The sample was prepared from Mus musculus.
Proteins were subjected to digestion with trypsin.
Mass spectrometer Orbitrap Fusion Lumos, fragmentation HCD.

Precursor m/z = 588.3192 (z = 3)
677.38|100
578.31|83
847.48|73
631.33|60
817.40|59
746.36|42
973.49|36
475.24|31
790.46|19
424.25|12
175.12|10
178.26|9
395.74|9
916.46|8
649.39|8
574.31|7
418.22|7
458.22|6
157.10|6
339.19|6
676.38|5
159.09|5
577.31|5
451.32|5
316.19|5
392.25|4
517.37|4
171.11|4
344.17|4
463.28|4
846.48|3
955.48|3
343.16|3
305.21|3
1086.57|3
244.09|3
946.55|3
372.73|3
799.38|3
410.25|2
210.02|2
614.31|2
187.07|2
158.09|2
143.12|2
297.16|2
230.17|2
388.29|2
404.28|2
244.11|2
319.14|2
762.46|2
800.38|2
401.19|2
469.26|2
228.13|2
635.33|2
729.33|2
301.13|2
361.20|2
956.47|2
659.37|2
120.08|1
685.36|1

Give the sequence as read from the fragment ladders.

Precursor at m/z 588.3192 and 3+, hence neutral mass 1761.936 Da.

y series | from C-terminus | start H2O + H+ (19.018):
y1 175.12: +156.10 = R
y2 361.20: +186.08 = W
y3 418.22: +57.02 = G
y4 475.24: +57.02 = G
y5 574.31: +99.07 = V
y6 631.33: +57.02 = G
y7 746.36: +115.03 = D
y8 817.40: +71.04 = A
y9 916.46: +99.06 = V
y10 973.49: +57.03 = G
y11 1086.57: +113.08 = L/I
Delta mass, final y ion to intact peptide (MH+): 676.37 = maybe W + W, after taking off the terminal +304.21

b ions in order from the N-terminus, measured from a proton (1.007):
b1 392.25: +391.24 = S with the terminal +304.21
b2 463.28: +71.03 = A
b3 578.31: +115.03 = D
b4 677.38: +99.07 = V
b5 790.46: +113.08 = L/I
b6 847.48: +57.02 = G
b7 946.55: +99.07 = V

[TMTpro]-SADVLGVADGVGGWR, calculated mass 1761.933 Da, is the peptide that was matched. These steps cannot tell L from I.

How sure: firm, 99%
Matched peaks: 143.12 (int. LG-CO), 157.10 (int. GV), 158.09 (y1-NH3), 159.09 (imm W), 171.11 (int. LG), 175.12 (y1), 187.07 (int. AD), 228.13 (int. GVA), 244.09 (int. ADG), 244.11 (int. GW), 301.13 (int. GGW), 305.21 (cleaved tag), 343.16 (int. GVAD), 344.17 (y2-NH3), 361.20 (y2), 392.25 (b1), 401.19 (y3-NH3), 418.22 (y3), 458.22 (y4-NH3), 463.28 (b2), 475.24 (y4), 574.31 (y5), 578.31 (b3), 614.31 (y6-NH3), 631.33 (y6), 649.39 (a4), 659.37 (b4-H2O), 677.38 (b4), 729.33 (y7-NH3), 746.36 (y7), 762.46 (a5), 790.46 (b5), 799.38 (y8-H2O), 800.38 (y8-NH3), 817.40 (y8), 847.48 (b6), 916.46 (y9), 946.55 (b7), 955.48 (y10-H2O), 956.47 (y10-NH3), 973.49 (y10), 1086.57 (y11)